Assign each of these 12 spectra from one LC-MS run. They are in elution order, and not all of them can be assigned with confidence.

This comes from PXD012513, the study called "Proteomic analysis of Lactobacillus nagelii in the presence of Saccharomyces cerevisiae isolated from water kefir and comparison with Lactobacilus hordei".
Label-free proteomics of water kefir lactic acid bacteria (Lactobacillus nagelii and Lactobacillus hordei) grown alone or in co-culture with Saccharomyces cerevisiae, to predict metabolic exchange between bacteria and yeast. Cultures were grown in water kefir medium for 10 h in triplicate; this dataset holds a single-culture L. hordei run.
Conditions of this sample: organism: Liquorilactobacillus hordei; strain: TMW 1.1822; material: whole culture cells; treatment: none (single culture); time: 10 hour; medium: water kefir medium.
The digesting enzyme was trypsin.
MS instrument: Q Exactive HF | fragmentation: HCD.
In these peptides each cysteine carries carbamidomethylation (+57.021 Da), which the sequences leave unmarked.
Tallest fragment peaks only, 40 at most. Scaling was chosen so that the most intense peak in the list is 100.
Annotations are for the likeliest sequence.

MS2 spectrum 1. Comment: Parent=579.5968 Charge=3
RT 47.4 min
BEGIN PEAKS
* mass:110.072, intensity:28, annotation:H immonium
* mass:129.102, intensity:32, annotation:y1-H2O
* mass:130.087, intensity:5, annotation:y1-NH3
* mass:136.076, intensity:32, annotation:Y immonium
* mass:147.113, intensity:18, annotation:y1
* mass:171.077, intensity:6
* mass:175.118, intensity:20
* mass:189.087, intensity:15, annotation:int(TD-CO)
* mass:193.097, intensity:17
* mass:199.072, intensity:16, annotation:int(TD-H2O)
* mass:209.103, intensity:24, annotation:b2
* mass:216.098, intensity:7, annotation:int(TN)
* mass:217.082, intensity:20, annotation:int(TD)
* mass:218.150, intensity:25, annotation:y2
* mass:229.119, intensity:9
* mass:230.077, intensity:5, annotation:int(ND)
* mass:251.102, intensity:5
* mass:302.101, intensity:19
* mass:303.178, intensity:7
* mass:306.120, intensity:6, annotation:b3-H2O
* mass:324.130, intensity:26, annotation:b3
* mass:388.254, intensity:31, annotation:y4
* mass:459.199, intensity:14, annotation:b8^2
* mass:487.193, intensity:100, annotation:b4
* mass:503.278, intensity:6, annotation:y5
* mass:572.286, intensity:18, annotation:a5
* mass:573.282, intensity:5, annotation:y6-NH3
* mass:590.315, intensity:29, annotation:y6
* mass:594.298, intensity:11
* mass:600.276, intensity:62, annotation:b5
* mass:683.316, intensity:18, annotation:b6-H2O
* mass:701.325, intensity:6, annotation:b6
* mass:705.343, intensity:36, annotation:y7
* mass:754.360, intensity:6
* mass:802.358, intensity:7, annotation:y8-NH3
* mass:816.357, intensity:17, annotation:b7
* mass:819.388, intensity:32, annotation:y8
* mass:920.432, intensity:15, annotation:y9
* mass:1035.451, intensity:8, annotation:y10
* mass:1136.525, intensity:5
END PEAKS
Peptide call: HADYITDTNDSDGLAK at M+1
Confidence: 99%
Measured neutral mass: 1735.769 Da (M+1 peak)

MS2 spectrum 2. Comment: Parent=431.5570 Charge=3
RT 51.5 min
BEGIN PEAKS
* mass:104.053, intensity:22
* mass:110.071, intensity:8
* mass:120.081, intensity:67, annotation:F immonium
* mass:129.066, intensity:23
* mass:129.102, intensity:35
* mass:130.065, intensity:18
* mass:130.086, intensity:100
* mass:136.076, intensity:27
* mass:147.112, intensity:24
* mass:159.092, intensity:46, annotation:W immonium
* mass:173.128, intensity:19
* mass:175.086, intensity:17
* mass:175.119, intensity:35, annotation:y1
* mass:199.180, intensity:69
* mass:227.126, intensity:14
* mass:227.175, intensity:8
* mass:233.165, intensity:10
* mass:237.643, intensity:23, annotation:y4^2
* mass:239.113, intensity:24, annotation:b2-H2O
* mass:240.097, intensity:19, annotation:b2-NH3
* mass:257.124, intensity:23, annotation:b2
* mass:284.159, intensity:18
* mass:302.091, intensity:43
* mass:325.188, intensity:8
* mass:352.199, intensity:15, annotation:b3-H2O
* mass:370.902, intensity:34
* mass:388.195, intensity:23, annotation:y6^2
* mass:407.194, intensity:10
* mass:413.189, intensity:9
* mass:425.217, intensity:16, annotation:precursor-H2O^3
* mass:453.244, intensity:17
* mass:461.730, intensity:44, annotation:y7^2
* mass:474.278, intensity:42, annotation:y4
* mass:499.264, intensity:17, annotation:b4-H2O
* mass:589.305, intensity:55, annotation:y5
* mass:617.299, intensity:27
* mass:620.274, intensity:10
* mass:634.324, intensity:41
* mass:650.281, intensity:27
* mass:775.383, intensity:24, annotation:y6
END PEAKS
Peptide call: QQIFWDGNKR at M+1
Confidence: 99%
Measured neutral mass: 1291.649 Da (M+1 peak)

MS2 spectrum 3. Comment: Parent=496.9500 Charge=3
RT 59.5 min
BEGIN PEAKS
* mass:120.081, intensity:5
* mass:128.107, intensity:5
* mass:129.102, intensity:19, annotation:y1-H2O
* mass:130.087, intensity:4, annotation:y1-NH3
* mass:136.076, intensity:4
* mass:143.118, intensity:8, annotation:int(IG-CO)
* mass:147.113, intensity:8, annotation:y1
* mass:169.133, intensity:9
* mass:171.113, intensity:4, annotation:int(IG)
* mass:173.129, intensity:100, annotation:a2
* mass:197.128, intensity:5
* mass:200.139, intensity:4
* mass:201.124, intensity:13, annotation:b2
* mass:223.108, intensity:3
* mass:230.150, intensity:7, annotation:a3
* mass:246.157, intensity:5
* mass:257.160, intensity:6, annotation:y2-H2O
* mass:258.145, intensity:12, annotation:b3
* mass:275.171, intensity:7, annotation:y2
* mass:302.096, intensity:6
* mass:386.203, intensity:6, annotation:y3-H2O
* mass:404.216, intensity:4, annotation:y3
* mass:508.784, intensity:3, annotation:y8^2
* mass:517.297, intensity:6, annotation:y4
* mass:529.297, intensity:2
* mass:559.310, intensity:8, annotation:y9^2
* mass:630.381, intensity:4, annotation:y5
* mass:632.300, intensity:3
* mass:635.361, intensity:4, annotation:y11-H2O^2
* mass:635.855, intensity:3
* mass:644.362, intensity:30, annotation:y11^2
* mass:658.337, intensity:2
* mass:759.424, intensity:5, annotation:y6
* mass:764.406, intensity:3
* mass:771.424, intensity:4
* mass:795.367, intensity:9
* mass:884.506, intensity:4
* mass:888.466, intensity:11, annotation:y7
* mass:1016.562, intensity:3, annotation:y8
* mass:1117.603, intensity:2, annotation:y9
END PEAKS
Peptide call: SIGLTKEELIEQK at M+1
Confidence: 99%
Measured neutral mass: 1487.828 Da (M+1 peak)

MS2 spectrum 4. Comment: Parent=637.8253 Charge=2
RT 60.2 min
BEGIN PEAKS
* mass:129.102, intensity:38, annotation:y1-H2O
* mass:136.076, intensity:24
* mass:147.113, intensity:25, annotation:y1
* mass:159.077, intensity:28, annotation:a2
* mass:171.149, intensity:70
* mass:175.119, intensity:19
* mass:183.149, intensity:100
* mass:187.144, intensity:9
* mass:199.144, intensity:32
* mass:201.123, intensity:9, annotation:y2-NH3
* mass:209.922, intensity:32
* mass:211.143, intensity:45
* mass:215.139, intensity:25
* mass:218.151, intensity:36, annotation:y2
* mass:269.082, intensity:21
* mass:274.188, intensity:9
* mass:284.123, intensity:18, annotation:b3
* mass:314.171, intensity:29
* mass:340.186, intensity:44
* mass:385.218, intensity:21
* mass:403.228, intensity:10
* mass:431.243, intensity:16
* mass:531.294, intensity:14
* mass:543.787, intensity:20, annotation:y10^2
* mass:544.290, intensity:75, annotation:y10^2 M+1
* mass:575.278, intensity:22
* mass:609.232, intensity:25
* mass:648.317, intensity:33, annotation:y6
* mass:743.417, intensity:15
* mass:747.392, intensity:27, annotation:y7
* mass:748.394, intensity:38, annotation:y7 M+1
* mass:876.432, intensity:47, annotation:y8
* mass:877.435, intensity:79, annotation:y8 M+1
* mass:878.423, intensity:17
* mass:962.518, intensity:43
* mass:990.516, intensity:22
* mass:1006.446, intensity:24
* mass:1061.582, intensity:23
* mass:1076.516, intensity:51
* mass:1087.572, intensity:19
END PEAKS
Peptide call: DAPIEVTVDDAK at M+2
Confidence: 99%
Measured neutral mass: 1273.636 Da (M+2 peak)

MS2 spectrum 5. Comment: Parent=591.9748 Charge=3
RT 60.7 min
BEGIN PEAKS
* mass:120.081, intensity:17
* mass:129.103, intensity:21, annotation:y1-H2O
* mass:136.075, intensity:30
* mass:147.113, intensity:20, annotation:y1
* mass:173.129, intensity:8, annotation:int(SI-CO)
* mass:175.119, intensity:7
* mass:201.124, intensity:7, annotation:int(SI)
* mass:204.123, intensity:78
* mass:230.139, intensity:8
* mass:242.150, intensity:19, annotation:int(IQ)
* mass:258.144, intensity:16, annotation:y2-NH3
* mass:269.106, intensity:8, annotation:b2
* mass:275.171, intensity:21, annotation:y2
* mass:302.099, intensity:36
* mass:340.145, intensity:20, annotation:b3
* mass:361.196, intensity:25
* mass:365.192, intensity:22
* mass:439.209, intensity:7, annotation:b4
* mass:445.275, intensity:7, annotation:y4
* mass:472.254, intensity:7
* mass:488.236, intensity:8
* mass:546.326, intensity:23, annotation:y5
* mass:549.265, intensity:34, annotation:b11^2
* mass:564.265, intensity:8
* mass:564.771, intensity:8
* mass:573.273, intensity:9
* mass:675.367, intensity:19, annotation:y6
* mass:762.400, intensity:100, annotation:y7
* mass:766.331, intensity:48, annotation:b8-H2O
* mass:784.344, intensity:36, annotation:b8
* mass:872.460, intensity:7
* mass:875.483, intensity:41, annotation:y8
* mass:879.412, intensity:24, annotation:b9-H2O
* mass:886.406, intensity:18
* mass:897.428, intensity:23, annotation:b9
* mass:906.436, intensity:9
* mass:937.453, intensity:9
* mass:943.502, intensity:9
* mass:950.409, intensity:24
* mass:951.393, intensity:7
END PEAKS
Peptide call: MHAVNSGSIISETGIQK at M+2
Confidence: 99%
Measured neutral mass: 1772.903 Da (M+2 peak)

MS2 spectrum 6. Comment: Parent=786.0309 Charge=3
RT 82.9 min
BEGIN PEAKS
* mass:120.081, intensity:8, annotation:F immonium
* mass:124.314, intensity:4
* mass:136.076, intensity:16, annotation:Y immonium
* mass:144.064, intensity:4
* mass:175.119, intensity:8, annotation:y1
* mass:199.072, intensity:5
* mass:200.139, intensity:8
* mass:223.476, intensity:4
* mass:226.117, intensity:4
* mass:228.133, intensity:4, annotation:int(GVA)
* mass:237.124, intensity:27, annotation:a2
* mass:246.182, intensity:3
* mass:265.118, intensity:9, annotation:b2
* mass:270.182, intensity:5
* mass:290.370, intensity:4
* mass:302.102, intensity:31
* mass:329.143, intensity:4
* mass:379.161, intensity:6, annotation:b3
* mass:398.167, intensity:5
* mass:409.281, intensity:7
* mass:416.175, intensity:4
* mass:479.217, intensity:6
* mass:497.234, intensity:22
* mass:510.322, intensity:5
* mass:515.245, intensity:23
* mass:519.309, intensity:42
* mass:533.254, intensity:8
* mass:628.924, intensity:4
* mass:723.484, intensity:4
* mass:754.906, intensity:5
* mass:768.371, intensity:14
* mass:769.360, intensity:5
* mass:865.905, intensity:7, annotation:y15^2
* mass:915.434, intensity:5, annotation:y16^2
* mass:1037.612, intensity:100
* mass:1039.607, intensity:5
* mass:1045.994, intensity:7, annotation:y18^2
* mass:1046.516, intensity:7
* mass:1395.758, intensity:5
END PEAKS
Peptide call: TYNFVGYGVAKDTEELDYDR at M+1
Confidence: 85%
Measured neutral mass: 2355.071 Da (M+1 peak)

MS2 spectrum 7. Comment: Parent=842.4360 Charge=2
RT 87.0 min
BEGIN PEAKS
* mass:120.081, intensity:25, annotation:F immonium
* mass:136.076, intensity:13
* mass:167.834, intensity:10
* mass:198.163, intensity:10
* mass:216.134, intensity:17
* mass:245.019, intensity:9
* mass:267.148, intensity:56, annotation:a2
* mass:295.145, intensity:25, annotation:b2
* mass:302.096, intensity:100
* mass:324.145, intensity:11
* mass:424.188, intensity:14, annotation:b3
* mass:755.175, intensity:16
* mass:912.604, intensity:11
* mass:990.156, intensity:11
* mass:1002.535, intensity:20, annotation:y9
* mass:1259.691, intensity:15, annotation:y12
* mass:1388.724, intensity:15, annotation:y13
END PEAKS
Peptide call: FFETGVDEQSGIILK at M+1
Confidence: 60%
Measured neutral mass: 1682.857 Da (M+1 peak)

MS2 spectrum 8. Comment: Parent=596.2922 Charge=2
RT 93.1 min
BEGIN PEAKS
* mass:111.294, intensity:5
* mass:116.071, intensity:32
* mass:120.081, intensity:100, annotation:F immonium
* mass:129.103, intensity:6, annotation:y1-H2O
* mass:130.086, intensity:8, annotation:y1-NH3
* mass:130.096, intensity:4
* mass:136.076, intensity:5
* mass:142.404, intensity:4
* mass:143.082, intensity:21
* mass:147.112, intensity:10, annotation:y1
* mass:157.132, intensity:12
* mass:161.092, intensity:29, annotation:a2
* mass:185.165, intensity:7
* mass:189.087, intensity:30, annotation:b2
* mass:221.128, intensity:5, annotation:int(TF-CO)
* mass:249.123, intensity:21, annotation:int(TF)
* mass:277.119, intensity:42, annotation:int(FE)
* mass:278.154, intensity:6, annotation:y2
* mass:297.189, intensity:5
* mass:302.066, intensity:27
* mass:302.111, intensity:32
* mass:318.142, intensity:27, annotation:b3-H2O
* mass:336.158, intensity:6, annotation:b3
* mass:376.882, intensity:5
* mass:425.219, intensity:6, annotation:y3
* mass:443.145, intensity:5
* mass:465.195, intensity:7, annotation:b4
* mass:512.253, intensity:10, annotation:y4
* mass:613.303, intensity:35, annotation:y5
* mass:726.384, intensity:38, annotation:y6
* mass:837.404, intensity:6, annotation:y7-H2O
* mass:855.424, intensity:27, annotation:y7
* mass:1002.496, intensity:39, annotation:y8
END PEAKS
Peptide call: STFEITSFMK at M+1
Confidence: 99%
Measured neutral mass: 1190.570 Da (M+1 peak)

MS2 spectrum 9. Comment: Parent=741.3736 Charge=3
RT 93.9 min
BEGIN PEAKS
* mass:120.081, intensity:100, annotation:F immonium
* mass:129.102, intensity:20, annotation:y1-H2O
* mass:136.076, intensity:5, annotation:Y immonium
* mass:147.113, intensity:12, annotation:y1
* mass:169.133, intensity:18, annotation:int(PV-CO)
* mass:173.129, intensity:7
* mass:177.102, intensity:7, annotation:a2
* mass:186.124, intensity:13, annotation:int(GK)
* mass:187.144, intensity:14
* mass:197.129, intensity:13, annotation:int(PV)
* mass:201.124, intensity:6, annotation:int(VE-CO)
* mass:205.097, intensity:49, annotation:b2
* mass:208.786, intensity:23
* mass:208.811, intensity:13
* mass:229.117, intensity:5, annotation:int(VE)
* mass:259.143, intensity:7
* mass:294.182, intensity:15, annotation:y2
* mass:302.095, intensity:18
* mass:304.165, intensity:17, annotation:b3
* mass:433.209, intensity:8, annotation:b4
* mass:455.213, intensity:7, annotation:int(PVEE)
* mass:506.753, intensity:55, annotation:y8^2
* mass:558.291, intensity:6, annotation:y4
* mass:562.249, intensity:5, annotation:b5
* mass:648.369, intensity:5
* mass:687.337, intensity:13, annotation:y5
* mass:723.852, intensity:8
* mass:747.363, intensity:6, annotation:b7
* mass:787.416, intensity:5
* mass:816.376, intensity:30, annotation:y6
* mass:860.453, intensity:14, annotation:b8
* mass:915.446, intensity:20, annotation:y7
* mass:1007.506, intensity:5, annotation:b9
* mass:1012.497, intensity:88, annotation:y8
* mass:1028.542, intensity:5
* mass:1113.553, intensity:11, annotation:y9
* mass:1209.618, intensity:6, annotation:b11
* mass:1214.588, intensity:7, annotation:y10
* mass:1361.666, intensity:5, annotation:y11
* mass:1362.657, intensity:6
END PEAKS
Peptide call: FGVEEGKIFTTPVEETYFK at M+1
Confidence: 99%
Measured neutral mass: 2221.099 Da (M+1 peak)

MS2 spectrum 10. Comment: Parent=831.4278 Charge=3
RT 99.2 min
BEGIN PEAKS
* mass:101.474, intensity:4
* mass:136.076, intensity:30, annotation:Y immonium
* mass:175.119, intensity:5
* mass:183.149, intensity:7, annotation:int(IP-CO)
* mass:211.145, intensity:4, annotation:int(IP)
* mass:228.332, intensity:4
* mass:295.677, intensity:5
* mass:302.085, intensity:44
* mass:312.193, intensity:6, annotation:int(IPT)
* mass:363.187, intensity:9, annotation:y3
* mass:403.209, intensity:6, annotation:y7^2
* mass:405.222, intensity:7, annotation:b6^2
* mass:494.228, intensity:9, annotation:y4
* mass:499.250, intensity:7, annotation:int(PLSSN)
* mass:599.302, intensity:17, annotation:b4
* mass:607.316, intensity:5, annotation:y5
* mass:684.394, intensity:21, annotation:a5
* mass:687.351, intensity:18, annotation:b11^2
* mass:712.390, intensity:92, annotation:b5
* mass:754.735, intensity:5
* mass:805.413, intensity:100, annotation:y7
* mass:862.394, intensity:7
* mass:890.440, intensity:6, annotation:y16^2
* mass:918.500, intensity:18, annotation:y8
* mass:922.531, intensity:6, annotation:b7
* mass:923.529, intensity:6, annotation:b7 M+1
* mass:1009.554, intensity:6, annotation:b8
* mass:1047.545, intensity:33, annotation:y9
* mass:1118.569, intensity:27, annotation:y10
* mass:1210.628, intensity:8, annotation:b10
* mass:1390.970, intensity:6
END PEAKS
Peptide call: RQWQIPLSSNYAEIPTIMSEK at M+1
Confidence: 99%
Measured neutral mass: 2491.262 Da (M+1 peak)

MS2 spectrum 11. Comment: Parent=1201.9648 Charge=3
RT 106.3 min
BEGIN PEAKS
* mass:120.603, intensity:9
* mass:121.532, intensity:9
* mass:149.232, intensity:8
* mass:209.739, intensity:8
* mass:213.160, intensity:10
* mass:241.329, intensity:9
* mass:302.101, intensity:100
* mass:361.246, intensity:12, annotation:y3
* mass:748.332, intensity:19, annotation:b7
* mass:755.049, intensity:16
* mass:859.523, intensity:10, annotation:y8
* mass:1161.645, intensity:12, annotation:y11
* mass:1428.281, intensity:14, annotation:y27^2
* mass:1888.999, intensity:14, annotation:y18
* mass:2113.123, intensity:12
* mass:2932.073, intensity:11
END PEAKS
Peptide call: VYGDQNAPTDAVELKIPLSDLTTSSQSGQIITLK at M+1
Confidence: 60%
Measured neutral mass: 3602.873 Da (M+1 peak)

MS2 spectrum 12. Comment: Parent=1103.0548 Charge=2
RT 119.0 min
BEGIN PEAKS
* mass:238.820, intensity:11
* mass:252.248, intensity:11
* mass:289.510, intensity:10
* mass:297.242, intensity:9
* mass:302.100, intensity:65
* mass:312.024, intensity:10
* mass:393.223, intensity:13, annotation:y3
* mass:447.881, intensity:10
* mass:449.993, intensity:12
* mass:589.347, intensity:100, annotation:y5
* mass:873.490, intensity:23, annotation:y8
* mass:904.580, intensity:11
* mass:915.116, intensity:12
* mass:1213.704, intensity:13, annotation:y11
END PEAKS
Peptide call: VDEFEGNAENLLNGLPVFAR at M+1
Confidence: 60%
Measured neutral mass: 2204.095 Da (M+1 peak)